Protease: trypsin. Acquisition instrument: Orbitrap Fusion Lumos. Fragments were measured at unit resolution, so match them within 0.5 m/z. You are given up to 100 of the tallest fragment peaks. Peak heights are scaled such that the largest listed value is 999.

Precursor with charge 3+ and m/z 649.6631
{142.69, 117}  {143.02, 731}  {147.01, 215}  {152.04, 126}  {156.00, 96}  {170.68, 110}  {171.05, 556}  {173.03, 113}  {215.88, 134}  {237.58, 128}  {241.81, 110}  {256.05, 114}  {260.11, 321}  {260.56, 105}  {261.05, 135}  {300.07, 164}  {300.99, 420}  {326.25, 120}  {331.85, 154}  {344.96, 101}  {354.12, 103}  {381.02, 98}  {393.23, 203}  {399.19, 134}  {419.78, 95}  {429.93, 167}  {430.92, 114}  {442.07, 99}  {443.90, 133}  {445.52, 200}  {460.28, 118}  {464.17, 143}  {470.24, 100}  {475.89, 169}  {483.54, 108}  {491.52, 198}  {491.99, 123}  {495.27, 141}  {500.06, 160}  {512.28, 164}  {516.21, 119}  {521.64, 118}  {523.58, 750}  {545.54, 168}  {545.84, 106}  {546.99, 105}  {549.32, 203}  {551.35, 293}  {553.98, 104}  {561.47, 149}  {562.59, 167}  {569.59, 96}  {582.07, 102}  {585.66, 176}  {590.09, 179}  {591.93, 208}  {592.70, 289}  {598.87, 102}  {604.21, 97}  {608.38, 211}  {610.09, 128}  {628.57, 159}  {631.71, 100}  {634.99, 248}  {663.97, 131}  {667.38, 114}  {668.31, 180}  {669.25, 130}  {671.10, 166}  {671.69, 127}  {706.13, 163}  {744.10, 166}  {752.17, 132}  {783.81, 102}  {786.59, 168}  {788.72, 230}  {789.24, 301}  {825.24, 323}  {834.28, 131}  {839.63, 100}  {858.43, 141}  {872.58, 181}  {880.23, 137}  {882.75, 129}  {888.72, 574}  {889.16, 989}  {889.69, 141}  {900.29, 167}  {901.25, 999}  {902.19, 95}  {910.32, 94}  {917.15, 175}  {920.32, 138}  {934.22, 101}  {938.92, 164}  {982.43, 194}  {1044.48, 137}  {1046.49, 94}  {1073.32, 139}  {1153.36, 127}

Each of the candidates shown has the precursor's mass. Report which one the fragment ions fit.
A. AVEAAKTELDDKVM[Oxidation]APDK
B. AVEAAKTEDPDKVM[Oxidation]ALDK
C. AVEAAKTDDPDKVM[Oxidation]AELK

Option C, AVEAAKTDDPDKVM[Oxidation]AELK.

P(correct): 0.99
Peak assignments: 143.02: a2; 147.01: y1; 171.05: b2; 260.11: y2; 300.07: b3; 460.28: y4; 523.58: y9^2; 671.10: b13^2 or b7; 706.13: y6; 789.24: y14^2; 834.28: y7; 889.16: y16^2; 901.25: b9 or b17^2; 1046.49: y9